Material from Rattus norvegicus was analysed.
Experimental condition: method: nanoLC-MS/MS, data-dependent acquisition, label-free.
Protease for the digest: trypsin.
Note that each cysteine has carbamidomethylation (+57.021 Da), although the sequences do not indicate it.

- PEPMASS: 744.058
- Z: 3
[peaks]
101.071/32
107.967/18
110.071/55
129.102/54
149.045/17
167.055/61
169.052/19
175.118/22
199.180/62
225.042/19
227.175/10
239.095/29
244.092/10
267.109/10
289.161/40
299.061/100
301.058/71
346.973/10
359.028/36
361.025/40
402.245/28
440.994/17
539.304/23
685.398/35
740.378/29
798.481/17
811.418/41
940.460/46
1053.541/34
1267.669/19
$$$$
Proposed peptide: LLQDAGHEVTILEASNHIGGR (99%)
Elemental formula: C95H156N30O32 | Intensity explained: 46% | Backbone bonds with an ion: 10 of 20 | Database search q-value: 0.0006 | Species: Rattus norvegicus | Stretches of unproven order: Q3-V9, T10-I11, S15-N16
Peak labels:
m/z 101.071: immonium Q
m/z 110.071: immonium H
m/z 175.118: y1
m/z 199.180: a2
m/z 227.175: b2
m/z 244.092: internal-QD
m/z 267.109: internal-HE
m/z 289.161: y3
m/z 402.245: y4
m/z 539.304: y5
m/z 740.378: y7
m/z 811.418: y8
m/z 940.460: y9
m/z 1053.541: y10
m/z 1267.669: y12